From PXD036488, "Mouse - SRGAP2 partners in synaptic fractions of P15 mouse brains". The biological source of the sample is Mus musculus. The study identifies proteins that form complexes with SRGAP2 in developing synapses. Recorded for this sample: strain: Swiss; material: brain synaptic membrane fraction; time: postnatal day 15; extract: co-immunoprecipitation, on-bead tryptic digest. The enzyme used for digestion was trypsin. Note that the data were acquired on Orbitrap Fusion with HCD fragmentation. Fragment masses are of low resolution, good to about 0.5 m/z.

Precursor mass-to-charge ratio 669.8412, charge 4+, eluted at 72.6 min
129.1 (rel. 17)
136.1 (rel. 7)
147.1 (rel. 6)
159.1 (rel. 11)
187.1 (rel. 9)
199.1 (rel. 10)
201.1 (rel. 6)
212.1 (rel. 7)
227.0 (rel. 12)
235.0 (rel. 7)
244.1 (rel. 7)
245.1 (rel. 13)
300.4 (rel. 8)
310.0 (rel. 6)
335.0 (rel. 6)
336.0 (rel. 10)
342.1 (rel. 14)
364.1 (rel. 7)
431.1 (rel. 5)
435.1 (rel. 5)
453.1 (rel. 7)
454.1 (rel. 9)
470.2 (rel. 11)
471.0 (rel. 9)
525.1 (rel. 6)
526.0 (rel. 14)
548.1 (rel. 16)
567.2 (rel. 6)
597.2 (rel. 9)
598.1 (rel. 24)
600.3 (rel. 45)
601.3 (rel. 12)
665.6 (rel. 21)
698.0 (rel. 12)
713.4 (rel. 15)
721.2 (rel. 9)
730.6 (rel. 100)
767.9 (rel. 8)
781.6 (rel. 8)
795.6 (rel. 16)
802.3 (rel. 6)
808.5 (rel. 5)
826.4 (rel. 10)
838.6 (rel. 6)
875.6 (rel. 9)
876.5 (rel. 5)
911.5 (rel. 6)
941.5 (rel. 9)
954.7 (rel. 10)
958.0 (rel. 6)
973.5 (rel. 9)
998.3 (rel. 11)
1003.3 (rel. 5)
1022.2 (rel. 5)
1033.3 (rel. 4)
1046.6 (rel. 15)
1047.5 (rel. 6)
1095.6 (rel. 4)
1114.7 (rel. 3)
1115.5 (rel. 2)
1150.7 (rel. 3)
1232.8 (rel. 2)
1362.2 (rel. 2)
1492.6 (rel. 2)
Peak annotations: 147.1 = y1, 600.3 = y5, 713.4 = y6, 826.4 = y7, 941.5 = y8, 1232.8 = y10, 875.6 = y14++, 911.5 = y15++, 954.7 = y16++, 998.3 = y17++, 1046.6 = y18++, 698.0 = y18+++, 1095.6 = y19++, 730.6 = y19+++, 244.1 = b2, 129.1 = y1-H2O, 808.5 = y7-H2O, 1150.7 = y20-H2O++, 227.0 = b2-NH3, 342.1 = b3-NH3, 470.2 = b4-H2O, 567.2 = b5-H2O, 973.5 = b17-H2O++, 665.6 = precursor-H2O++++, 136.1 = immonium Y, 601.3 = y5 M+1
Candidate peptides:
#1 QDDEPPSSAFIKEYKDIIPNIEK, probability 99%
Formula: C120H186N28O41 | Monoisotopic mass: 2675.3330 Da | From protein: Small ribosomal subunit protein uS15m (Mrps15, Q9DC71) | Protein positions: 63-85 | Measured neutral mass: 2675.336 Da